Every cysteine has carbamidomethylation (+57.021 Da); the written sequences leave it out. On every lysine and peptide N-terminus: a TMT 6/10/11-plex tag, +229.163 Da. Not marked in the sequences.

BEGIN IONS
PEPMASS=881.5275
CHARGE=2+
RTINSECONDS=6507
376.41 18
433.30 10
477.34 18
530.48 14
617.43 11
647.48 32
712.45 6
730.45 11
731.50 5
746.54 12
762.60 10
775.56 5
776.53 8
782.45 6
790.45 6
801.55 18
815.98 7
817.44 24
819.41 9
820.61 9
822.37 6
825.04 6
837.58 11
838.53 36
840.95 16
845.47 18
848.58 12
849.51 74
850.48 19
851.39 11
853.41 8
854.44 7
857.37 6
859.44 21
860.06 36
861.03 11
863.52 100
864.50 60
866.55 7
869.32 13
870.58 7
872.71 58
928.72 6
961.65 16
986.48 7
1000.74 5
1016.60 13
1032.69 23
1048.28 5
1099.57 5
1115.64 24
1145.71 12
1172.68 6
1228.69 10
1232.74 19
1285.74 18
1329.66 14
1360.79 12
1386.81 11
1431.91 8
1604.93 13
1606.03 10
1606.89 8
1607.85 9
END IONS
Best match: TAQSIASQVGITK - 99%
Modified residues: only the fixed ones; Matched intensity: 36%; Measured neutral mass: 1761.040 Da; Order not fixed by the main ion series: S7-Q8
Ion assignments: 376.41 y1, 477.34 y2, 530.48 b3, 617.43 b4, 647.48 y4, 712.45 b5-H2O, 730.45 b5, 731.50 b5 13C, 746.54 y5, 801.55 b6, 870.58 b7-H2O, 872.71 prec-H2O^2+, 961.65 y7, 1016.60 b8, 1032.69 y8, 1115.64 b9, 1145.71 y9, 1172.68 b10, 1232.74 y10, 1285.74 b11, 1360.79 y11, 1386.81 b12, 1431.91 y12

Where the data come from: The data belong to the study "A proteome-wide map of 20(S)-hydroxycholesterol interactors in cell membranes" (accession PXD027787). Derived from Mus musculus. Proteolysis was carried out with trypsin. The peptide ions were fragmented by CID. Fragment tolerance: 0.5 m/z.